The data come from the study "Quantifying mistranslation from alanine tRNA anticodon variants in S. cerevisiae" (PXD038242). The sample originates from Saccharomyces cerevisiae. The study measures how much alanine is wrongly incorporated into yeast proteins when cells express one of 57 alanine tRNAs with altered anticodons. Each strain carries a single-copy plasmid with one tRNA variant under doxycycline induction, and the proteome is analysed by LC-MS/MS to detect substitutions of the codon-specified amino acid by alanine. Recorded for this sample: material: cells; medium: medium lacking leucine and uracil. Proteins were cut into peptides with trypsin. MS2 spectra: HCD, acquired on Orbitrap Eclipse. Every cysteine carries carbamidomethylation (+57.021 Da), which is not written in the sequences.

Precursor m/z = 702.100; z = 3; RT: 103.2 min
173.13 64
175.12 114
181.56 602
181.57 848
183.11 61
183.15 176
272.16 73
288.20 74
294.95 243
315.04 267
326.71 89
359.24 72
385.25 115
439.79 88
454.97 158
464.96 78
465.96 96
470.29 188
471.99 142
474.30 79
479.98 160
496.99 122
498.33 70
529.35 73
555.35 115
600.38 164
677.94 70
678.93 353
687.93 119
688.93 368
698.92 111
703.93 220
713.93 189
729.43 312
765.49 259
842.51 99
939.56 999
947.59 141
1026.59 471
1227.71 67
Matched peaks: y1 at 175.12, b2 at 272.16, y2 at 288.20, b6^2 at 326.71, y3 at 359.24, b3 at 385.25, b8^2 at 439.79, y9^2 at 470.29, b9-H2O^2 at 474.30, b4 at 498.33, y5 at 529.35, b5 at 555.35, y6 at 600.38, y7 at 729.43, b7 at 765.49, y8 at 842.51, y9 at 939.56, b9-H2O at 947.59, y10 at 1026.59
Proposed peptide: K(ac)TILGPILSLSPIEAAVAIR
How sure: good, 95%
Modifications: acetylation on K1; Molecular formula: C97H170N24O27; Monoisotopic mass: 2103.2667 Da; Organism: Saccharomyces cerevisiae; Measured neutral mass: 2103.278 Da; Order not shown by the fragments: K1-T2, S9-L10, A16-V17